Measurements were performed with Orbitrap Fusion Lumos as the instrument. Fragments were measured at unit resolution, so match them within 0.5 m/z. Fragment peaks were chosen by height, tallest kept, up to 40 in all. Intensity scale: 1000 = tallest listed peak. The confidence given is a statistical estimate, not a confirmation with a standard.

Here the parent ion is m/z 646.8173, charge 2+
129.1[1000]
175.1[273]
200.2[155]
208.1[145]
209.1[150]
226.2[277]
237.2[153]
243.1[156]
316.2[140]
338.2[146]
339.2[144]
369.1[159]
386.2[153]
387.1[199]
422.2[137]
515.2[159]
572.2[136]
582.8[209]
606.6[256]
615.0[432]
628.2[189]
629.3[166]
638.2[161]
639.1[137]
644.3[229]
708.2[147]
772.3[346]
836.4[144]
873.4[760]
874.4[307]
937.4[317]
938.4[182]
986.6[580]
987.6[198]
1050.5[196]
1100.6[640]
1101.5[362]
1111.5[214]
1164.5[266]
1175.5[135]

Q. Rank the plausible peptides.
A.
#1 KNLTQEEM(+15.99)QR [99%]

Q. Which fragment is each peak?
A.
1100.6,b9-H2O
1101.5,b9-H2O iso1
937.4,y7
226.2,b2-NH3
175.1,y1
1164.5,y9
582.8,y9 2+
1050.5,y8
938.4,y7 iso1
243.1,b2
708.2,y5
338.2,b3-H2O
836.4,y6
422.2,b7 2+

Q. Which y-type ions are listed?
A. y1, y5, y6, y7, y8 and y9.

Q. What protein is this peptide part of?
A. Eukaryotic translation initiation factor 3 subunit A (Eif3a, P23116), residues 308 to 317.